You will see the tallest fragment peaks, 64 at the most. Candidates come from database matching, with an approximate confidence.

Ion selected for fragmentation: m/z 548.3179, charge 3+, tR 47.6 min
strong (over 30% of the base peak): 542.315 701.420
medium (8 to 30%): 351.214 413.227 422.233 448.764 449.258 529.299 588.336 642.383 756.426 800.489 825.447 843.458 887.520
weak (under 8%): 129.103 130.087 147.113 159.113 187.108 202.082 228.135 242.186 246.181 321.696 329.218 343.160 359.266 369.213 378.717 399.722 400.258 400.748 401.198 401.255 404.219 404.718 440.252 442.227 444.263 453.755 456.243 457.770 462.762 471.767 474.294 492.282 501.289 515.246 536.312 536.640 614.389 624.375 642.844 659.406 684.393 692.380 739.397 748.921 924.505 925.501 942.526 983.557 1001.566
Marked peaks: 147.113 y1 +K, 246.181 y2 +V, 359.266 y3 +I, 474.294 y4 +D, 588.336 y5 +N, 701.420 y6 +L, 351.214 y6++, 800.489 y7 +V, 400.748 y7++, 887.520 y8 +S, 444.263 y8++, 1001.566 y9 +N, 501.289 y9++, 242.186 b2 +KI, 329.218 b3 +S, 400.258 b4 +A, 529.299 b5 +E, 642.383 b6 +L, 321.696 b6++, 756.426 b7 +N, 378.717 b7++, 843.458 b8 +S, 422.233 b8++, 942.526 b9 +V, 471.767 b9++, 642.844 b12++ +LND, 748.921 b14++ +IV, 129.103 y1-H2O, 130.087 y1-NH3, 684.393 y6-NH3, 983.557 y9-H2O, 492.282 y9-H2O++, 692.380 y13-H2O++, 624.375 b6-H2O, 739.397 b7-NH3, 825.447 b8-H2O, 413.227 b8-H2O++, 925.501 b9-NH3, 462.762 b9-H2O++, 614.389 a6, 542.315 p-H2O+++, 159.113 int. SV-CO, 187.108 int. SV, 202.082 int. NS, 228.135 int. LN, 343.160 int. LND, 442.227 int. VLND, 456.243 int. LNDI
Peptide: KISAELNSVLNDIVK (confident, 99%)
Modifications: none
Elemental formula: C72H127N19O24
Calculated mass: 1641.9301 Da
Bond coverage: 13 of 14
Observed mass: 1641.932 Da
Order taken from the database: K1-I2

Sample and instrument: Conditions of this sample: run type: standard. Fragmentation | HCD. The peptides are synthetic standards.